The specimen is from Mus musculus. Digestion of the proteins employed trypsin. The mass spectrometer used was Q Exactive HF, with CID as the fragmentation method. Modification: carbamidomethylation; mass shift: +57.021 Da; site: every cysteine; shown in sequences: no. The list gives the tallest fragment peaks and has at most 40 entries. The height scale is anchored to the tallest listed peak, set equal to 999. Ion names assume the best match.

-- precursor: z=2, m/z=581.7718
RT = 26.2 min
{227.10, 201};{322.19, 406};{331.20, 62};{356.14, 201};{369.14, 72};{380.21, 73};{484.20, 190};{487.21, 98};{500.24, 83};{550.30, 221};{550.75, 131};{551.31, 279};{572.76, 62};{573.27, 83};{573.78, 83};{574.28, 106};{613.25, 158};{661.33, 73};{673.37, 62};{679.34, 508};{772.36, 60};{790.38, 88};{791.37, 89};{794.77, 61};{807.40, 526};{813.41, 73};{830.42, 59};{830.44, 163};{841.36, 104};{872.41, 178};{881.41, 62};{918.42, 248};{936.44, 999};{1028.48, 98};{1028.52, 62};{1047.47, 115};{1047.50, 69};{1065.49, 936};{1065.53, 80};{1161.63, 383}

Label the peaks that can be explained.
b2 at 227.10; y2 at 322.19; b3 at 356.14; b4 at 484.20; y4 at 550.30; parent-H2O^2+ at 572.76; b5 at 613.25; y5-H2O at 661.33; y5 at 679.34; y6-NH3 at 790.38; y6 at 807.40; b7 at 841.36; y7-H2O at 918.42; y7 at 936.44; y8-H2O at 1047.47; y8 at 1065.49

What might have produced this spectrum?
PEEQELDFR
Posterior probability: 99%

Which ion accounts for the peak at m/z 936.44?
m/z 936.44, ion y7, the last 7 residues (EQELDFR), charge 1+.

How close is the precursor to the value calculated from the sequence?
A theoretical m/z of 581.7724 puts the error at -1.0 ppm.